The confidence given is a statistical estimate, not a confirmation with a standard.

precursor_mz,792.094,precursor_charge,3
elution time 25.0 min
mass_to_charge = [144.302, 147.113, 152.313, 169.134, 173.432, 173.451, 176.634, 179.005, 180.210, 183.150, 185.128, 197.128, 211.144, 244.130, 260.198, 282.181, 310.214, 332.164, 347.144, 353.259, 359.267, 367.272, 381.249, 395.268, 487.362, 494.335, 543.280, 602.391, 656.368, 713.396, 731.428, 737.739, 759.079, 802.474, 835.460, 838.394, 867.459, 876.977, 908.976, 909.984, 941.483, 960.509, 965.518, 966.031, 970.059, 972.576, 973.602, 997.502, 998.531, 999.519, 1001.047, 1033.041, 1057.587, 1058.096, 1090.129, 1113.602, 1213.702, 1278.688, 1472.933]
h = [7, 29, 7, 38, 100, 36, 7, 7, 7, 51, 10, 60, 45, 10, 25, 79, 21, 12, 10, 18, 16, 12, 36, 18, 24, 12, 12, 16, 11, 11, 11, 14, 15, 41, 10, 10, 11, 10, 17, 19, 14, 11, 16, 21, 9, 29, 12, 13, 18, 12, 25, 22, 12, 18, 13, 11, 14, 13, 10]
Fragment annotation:
- 282.181: internal PLA
- 197.128: b2
- 802.474: y7
- 169.134: a2
- 381.249: b4
- 147.113: y1
- 972.576: y9
- 1001.047: y19-CH4SO^2+
- 260.198: y2
- 487.362: y4
- 1033.041: y19^2+
- 310.214: b3
- 395.268: internal PLAI
- 359.267: y3
- 602.391: y5
- 759.079: y21^3+
- 332.164: internal AIM[Oxidation]
- 494.335: b5
- 999.519: b19-H2O^2+
- 867.459: y16^2+
- 731.428: y6
- 835.460: y16-CH4SO^2+
Peptide call: VPLAIM[Oxidation]AQKETGM[Oxidation]GIAEDKVIK
Reliability: 0.99
Alternative assignments: none found
PTMs: oxidation on M6 and oxidation on M13 | Elemental formula: C103H180N26O33S2 | Explained intensity: 47% | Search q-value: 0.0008 | From protein: Aldehyde-alcohol dehydrogenase (adhE1, Q184F6) | Position in protein: 52-73

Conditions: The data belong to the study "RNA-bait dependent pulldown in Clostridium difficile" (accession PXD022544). Species: Clostridioides difficile 630. Experimental condition: strain: 630; material: cell lysate; extract: RNA-bait pull-down eluate (streptavidin beads). Digest: trypsin. Fragmentation: HCD; instrument: Orbitrap Fusion.